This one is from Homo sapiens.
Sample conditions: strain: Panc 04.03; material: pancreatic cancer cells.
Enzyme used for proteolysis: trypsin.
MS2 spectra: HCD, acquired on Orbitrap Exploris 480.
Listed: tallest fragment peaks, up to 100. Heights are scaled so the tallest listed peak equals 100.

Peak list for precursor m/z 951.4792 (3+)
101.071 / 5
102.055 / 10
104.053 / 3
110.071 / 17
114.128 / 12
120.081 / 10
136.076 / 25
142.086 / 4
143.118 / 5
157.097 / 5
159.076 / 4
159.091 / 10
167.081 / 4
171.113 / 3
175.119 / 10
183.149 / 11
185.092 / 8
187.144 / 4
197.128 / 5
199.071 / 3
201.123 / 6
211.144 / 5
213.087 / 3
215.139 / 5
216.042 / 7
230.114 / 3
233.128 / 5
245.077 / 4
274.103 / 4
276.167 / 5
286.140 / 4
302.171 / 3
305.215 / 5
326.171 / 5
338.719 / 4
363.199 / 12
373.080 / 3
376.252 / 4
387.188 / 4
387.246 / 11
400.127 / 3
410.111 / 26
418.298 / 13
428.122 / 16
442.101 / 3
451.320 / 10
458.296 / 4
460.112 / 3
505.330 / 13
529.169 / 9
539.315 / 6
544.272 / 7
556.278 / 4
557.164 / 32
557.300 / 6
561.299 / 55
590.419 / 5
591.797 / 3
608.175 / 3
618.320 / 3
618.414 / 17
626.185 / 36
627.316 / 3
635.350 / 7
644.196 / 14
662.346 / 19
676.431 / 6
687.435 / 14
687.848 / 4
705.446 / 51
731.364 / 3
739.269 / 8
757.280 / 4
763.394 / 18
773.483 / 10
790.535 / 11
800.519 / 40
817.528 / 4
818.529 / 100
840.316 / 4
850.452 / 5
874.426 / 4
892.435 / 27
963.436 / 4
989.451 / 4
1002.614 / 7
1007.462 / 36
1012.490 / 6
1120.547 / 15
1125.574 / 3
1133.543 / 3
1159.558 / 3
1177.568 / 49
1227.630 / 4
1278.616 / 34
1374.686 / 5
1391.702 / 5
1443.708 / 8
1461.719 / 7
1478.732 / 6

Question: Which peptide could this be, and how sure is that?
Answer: [TMTpro]-LSISLPSY[Phospho]ESLTGLDETTPTSTR - high, 99%

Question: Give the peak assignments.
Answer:
Imm-E	102.055
Imm-Y	136.076
int GL-CO	143.118
int PS-CO	157.097
int TG	159.076
int PS-H2O	167.081
int GL	171.113
y(1)	175.119
int LP-CO	183.149
int PS	185.092
int LT-CO	187.144
int LT-H2O	197.128
int SI	201.123
int LP	211.144
int LT	215.139
Imm-Y(ph)	216.042
int DE	245.077
y(2)	276.167
int GLD	286.140
int SLT	302.171
cleaved tag	305.215
y(3)	363.199
int Y[Phospho]E	373.080
int TGLD	387.188
int PSY[Phospho]-H2O	410.111
b(1)	418.298
int PSY[Phospho]	428.122
int SY[Phospho]E-H2O	442.101
int SY[Phospho]E	460.112
b(2)	505.330
y(5)-NH3	544.272
int PSY[Phospho]E	557.164
y(5)	561.299
a(3)	590.419
b(3)	618.414
int PSY[Phospho]ES	644.196
y(6)	662.346
b(4)-H2O	687.435
b(4)	705.446
int PSY[Phospho]ESL	757.280
y(7)	763.394
a(5)	790.535
b(5)-H2O	800.519
b(5)	818.529
y(8)-H2O	874.426
y(8)	892.435
y(9)-H2O	989.451
b(7)	1002.614
y(9)	1007.462
y(10)	1120.547
y(11)-H2O	1159.558
y(11)	1177.568
b(8)-H2O	1227.630
y(12)	1278.616
b(9)	1374.686
y(13)	1391.702
b(10)-H2O	1443.708
b(10)	1461.719
y(14)	1478.732

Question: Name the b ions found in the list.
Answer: b1, b2, b3, b4, b5, b7, b9 and b10.

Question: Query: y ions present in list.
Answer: y1, y2, y3, y5, y6, y7, y8, y9, y10, y11, y12, y13 and y14.